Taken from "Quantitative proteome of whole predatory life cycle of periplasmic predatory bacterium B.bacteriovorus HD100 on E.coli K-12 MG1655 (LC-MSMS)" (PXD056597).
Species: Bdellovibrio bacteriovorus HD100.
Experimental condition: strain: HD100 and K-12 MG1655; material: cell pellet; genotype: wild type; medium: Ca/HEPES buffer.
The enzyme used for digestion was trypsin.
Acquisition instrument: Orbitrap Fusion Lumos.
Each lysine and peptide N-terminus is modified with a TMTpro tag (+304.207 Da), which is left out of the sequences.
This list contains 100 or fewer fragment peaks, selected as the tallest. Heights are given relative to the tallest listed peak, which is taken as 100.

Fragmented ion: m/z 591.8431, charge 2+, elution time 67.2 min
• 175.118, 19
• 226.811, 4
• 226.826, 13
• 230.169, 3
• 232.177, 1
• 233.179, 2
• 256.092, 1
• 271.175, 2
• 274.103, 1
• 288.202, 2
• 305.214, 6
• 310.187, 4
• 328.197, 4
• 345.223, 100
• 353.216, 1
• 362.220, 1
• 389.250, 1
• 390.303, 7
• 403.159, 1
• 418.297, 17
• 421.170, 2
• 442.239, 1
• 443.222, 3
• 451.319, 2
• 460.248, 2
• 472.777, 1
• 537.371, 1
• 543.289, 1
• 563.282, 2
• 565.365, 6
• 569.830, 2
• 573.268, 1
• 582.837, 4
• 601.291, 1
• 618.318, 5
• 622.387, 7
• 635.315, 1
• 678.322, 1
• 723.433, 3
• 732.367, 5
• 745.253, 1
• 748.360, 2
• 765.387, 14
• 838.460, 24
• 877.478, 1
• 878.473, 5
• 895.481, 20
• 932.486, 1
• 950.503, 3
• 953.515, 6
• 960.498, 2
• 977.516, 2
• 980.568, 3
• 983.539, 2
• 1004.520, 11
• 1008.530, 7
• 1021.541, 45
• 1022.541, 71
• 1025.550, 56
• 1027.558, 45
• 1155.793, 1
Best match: LFGTDGIR 99%
Modifications: only the fixed ones
Chemical formula: C47[13C]7H88N12[15N]2O15
Monoisotopic mass: 1181.6729 Da
Bonds covered: 7 of 7
Observed mass: 1181.672 Da
Assigned peaks:
175.12  y1
256.09  internal GTD-H2O
271.18  y2-NH3
274.10  internal GTD
288.20  y2
305.21  intact tag
328.20  y3-NH3
345.22  y3
390.30  a1
418.30  b1
421.17  internal FGTD
442.24  y4-H2O
443.22  y4-NH3
460.25  y4
537.37  a2
543.29  y5-H2O
565.37  b2
582.84  parent-H2O++
601.29  y6-NH3
618.32  y6
622.39  b3
723.43  b4
748.36  y7-NH3
765.39  y7
838.46  b5
877.48  b6-H2O
895.48  b6